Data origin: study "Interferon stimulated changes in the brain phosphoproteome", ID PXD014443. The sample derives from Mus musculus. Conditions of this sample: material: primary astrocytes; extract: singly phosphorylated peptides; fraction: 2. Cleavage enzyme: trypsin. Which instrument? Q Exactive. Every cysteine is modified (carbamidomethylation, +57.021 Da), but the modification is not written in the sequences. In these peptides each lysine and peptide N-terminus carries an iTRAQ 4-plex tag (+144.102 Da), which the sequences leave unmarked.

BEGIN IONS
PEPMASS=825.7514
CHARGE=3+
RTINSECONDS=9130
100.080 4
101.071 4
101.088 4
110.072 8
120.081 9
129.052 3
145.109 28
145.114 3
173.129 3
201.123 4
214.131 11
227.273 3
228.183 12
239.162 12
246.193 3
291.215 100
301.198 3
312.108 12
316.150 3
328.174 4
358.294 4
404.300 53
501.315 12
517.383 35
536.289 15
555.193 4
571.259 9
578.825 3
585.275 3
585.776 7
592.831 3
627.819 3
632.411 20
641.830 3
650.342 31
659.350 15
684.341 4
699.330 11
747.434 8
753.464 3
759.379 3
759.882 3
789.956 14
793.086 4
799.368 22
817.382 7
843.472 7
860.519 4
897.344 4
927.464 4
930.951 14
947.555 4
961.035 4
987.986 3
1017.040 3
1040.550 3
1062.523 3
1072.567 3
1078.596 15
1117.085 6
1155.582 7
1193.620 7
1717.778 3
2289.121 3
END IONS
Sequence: S[Phospho]NENLDKIDMSLDDIIK
Chance of being right: 99%
PTMs: phosphorylation on S1
Elemental formula: C94[13C]9H176N24[15N]3O38PS
Monoisotopic mass: 2474.2341 Da
Mass error: -0.7 ppm
Bond coverage: 13 of 16
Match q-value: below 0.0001
From protein: UAP56-interacting factor (Fyttd1, Q91Z49)
Observed mass: 2474.232 Da
Residues whose order the peaks leave open: N2-E3, N4-D6
Fragment matches: 145.109 tag ion | 173.129 internal SL-28 | 201.123 internal SL | 291.215 y1 | 312.108 b1 | 316.150 internal SLD | 328.174 b2-98 | 404.300 y2 | 501.315 internal LDK | 517.383 y3 | 536.289 b7-98(2+) | 555.193 b3 | 571.259 b4-98 | 585.275 b7(2+) | 592.831 b8-98(2+) | 632.411 y4 | 650.342 b9-98(2+) | 684.341 b5-98 | 699.330 b9(2+) | 747.434 y5 | 759.379 b11-98(2+) | 759.882 b11-98(2+)+i | 789.956 y11(2+) | 793.086 parent-98(3+) | 799.368 b6-98 | 860.519 y6 | 897.344 b6 | 930.951 b14-98(2+) | 947.555 y7 | 961.035 y14(2+) | 1017.040 y15-17(2+) | 1078.596 y8 | 1193.620 y9